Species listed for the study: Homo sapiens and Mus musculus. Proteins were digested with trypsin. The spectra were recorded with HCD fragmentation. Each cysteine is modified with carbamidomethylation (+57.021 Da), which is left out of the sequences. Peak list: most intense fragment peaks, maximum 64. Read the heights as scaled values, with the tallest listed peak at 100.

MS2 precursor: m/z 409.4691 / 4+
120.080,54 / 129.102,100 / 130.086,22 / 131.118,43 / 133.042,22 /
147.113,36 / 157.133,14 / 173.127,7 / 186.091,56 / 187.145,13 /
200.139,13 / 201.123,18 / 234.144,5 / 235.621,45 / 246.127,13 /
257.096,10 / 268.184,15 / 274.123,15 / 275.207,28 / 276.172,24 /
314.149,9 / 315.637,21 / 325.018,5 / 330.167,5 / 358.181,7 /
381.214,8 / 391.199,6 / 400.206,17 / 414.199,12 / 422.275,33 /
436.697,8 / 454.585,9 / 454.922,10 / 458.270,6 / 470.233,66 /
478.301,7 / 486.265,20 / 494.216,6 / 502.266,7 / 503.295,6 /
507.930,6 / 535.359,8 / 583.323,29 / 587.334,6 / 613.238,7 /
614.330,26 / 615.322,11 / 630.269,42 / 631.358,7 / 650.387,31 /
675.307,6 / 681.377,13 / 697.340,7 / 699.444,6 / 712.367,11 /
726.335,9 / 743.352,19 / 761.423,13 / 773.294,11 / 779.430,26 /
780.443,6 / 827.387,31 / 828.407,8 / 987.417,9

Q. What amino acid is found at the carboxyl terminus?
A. K, lysine.

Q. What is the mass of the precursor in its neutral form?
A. That works out to 1633.847 Da: (m/z − 1.00728) × 4.

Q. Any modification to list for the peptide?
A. No, none.

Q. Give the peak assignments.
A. imm(F) (120.080) | y1-H2O (129.102) | y1-NH3 (130.086) | imm(C(cam)) (133.042) | y1 (147.113) | a2 (246.127) | y4^2 (268.184) | b2 (274.123) | y2 (275.207) | internal TDI (330.167) | y6-H2O^2 (381.214) | y3 (422.275) | y11^3 (454.585) | y11^3 isotope (454.922) | internal PRTD (470.233) | internal RTDI (486.265) | y12^3 (507.930) | y4 (535.359) | internal PRTDI (583.323) | y5 (650.387) | y11^2 (681.377) | internal PRTDIE (712.367) | b6 (743.352) | y6-H2O (761.423) | y6 (779.430)

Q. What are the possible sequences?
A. ICPRTDIEDLFKK
Estimated probability: 0.99

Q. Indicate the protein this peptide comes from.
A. 1-phosphatidylinositol 4,5-bisphosphate phosphodiesterase beta-4 (PLCB4, Q15147, Homo sapiens), residues 216 to 228; number of other genes with the same peptide: 1.

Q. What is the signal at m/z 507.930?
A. The peak at m/z 507.930 belongs to y12^3, i.e. the last 12 residues (CPRTDIEDLFKK), charge 3+.

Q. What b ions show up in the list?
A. b2 and b6.

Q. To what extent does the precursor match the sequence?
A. The calculated m/z is 409.4697, so the error is -1.5 ppm.